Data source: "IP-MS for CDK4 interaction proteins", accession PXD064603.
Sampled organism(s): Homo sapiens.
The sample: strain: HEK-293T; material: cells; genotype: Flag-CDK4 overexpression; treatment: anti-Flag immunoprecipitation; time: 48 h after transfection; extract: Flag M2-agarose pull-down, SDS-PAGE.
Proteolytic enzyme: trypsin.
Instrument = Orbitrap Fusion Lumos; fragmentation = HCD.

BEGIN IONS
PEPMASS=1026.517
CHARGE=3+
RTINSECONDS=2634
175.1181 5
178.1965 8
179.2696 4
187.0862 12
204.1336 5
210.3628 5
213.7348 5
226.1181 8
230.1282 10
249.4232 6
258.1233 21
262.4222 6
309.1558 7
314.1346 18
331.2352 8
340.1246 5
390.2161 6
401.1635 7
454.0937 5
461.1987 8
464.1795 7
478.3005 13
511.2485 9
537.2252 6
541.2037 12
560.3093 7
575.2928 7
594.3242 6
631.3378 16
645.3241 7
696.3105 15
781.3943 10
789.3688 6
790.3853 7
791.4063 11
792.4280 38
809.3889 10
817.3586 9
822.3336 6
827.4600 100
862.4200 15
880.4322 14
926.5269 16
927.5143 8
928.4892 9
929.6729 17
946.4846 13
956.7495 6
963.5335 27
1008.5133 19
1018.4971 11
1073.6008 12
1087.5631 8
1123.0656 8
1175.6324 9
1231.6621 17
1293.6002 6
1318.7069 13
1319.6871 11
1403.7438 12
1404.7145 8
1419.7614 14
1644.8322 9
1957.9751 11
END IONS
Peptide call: AWEGNYLASKPDTPQTSGTFVPVANE(cam)LK
Probability: 30%
Lower-ranked matches: AWEGNYLASKPDTPQTSGTFVPVANELK(cam) (10%)
The peaks do not settle the modification site.
Peak identities under the best match:
a(2): 230.1282
b(2): 258.1233
int PDT: 314.1346
int EGNY: 464.1795
b(5)-17: 541.2037
y(4): 560.3093
y(5): 631.3378
b(7)-17: 817.3586
y(7): 827.4600
b(16)^2: 880.4322
y(8): 926.5269
y(9): 1073.6008
y(11): 1231.6621
y(12): 1318.7069
y(13): 1419.7614
y(15): 1644.8322
y(18): 1957.9751